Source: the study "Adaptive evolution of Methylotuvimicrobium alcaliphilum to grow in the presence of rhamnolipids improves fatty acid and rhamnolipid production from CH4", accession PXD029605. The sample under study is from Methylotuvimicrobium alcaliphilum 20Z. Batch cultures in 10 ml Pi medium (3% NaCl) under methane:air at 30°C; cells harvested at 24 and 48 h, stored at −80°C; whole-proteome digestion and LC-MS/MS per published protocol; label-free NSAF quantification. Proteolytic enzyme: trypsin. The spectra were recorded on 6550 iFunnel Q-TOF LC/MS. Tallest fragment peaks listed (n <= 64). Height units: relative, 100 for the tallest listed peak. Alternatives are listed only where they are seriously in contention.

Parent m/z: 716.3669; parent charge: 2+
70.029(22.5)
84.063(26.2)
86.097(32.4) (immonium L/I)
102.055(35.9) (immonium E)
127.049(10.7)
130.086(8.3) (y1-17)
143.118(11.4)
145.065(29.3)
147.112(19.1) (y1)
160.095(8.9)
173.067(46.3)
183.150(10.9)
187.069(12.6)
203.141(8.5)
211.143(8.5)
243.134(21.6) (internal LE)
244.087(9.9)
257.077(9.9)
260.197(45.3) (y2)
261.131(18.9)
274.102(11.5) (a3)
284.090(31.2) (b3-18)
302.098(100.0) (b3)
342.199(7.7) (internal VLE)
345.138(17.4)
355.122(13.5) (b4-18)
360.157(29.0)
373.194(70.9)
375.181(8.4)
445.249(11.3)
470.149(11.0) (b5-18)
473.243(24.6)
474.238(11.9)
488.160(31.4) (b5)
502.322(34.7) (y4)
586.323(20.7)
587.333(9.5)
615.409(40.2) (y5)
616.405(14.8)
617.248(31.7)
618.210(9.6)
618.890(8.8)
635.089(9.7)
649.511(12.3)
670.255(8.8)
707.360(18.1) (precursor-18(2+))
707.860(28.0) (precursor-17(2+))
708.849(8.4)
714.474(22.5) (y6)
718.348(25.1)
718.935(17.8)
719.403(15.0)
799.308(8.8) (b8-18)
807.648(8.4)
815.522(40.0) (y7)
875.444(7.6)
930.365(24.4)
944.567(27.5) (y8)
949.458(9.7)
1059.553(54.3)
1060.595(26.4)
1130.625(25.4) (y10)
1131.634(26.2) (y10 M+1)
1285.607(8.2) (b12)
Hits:
#1 N(+0.98)GEADETVLELIK	99%
Modifications: deamidation on N1; Share of listed intensity explained: 47%; Cleavages seen: 8 of 12; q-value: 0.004; From protein: Uncharacterized protein (MEALZ_1979, G4T312); Species: Methylotuvimicrobium alcaliphilum; Measured neutral mass: 1430.719 Da